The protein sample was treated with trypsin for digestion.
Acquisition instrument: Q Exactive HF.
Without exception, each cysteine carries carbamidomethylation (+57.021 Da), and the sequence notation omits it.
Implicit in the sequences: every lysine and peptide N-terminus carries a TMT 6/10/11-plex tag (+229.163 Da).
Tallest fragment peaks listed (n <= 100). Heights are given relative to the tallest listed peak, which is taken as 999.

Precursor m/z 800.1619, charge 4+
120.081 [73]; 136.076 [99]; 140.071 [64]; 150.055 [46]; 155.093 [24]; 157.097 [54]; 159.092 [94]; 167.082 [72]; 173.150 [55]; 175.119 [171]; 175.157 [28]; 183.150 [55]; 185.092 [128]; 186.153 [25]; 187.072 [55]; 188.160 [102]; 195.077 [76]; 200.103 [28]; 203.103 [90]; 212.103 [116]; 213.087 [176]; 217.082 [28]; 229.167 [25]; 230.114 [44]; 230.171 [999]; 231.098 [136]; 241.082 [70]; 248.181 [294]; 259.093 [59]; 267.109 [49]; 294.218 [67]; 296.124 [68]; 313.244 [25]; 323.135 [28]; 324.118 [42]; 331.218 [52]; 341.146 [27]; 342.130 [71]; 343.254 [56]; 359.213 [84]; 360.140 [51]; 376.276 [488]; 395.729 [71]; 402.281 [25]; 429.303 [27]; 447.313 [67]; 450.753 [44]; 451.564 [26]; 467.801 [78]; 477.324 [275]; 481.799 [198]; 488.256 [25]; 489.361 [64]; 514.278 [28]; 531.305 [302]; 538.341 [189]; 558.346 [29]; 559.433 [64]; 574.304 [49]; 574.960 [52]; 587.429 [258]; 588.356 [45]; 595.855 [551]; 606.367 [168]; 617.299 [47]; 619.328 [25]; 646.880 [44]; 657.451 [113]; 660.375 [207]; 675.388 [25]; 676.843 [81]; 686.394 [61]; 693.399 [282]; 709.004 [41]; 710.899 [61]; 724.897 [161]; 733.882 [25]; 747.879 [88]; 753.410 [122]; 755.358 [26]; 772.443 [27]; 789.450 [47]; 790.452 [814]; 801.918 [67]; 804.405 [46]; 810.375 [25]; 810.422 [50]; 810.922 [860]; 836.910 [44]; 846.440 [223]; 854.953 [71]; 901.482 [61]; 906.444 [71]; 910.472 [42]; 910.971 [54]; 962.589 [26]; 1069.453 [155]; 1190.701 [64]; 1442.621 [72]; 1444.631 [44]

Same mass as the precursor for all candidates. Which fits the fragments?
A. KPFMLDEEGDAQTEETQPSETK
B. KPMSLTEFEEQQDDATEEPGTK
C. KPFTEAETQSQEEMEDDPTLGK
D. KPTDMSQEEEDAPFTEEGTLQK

The answer is A. Counting the matched b and y ions gives 19 for A, 4 for B, 3 for C and 3 for D.

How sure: very strong, 99%
Peak labels: 230.17 = intact tag, 810.92 = b10++, 790.45 = y5, 595.86 = b6++, 376.28 = y1, 693.40 = y4, 477.32 = y2, 587.43 = b1, 846.44 = b11++, 660.38 = b7++, 481.80 = b4++, 538.34 = b5++, 213.09 = TE-H2O internal, 606.37 = y3, 724.90 = b8++, 231.10 = TE internal, 185.09 = PS internal, 753.41 = b9++, 212.10 = QT-H2O internal, 203.10 = TE-CO internal, 120.08 = immonium F, 167.08 = PS-H2O internal, 342.13 = TEE-H2O internal, 395.73 = y5++, 241.08 = EE-H2O internal, 801.92 = b10-H2O++, 294.22 = b1++, 1190.70 = b6, 559.43 = a1, 901.48 = y6-NH3, 259.09 = EE internal, 187.07 = EG internal, 910.97 = b12++ iso1, 157.10 = PS-CO internal, 360.14 = TEE internal, 588.36 = y3-H2O, 450.75 = y6-H2O++, 230.11 = QT internal, 910.47 = b12++, 200.10 = AQ internal, 217.08 = SE internal, 772.44 = y5-H2O, 962.59 = b4, 675.39 = y4-H2O